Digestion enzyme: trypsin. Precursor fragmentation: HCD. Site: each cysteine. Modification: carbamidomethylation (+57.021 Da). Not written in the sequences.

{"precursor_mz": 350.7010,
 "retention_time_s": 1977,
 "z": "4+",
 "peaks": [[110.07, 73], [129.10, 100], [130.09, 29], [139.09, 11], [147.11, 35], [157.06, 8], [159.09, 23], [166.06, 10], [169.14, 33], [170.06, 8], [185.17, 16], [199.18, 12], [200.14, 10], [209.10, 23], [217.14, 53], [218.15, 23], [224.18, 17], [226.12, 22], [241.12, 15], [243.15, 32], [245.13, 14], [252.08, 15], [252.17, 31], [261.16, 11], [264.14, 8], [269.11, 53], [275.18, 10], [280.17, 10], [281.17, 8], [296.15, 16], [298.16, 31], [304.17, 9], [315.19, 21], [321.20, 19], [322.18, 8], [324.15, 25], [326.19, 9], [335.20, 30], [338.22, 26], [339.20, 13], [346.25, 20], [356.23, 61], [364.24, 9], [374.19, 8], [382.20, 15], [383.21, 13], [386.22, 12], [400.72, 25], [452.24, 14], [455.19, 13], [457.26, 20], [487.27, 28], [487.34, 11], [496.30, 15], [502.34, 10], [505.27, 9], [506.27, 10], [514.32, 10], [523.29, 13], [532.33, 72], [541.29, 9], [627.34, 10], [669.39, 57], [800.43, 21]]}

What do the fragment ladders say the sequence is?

The 4+ precursor ion, m/z 350.7010, has neutral mass 1398.775 Da.

y fragments, read from the C-terminus, starting with one water and one proton (19.018):
y1 147.11: +128.09 = K
y2 218.15: +71.04 = A
y3 346.25: +128.10 = K
y4 532.33: +186.08 = W
y5 669.39: +137.06 = H
y6 800.43: +131.04 = M
Subtract the last y ion from the whole peptide (MH+): 599.35 = an unread stretch

b ladder as read from the N-terminus, with a proton (1.007) as the base:
b2 243.15: +242.14 = a gap, perhaps E + L/I, or K + N
b3 356.23: +113.08 = L/I
b4 487.27: +131.04 = M

Across the two ladders, b 487.27 to the complement of y 800.43: 113.09 = L/I

Combined: [gap 242.14]LMLMHWKAK. These steps give only the mass of each gap. Mass does not tell L from I, so L stands for either.

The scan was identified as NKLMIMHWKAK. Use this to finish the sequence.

242.14 Da is NK, whose residues add up to 242.138.
The whole peptide comes to 1398.763 Da, against 1398.775 measured.

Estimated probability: 99%
Fragment matches: 129.10 is y1-H2O; 110.07 is imm. H; 532.33 is y4; 356.23 is b3; 669.39 is y5; 217.14 is internal LM-CO; 269.11 is internal MH; 147.11 is y1; 243.15 is b2; 335.20 is y5^2; 130.09 is y1-NH3; 487.27 is b4; 338.22 is b3-H2O; 324.15 is internal HW; 400.72 is y6^2; 218.15 is y2; 159.09 is imm. W; 226.12 is b2-NH3; 800.43 is y6; 315.19 is internal WK; 346.25 is y3; 457.26 is y7^2; 296.15 is internal HW-CO; 382.20 is internal IMH; 241.12 is internal MH-CO; 452.24 is internal HWK; 245.13 is internal LM; 339.20 is b3-NH3; 523.29 is internal HWKA; 455.19 is internal MHW; 386.22 is internal WKA; 514.32 is y4-H2O; 627.34 is b10^2; 200.14 is y2-H2O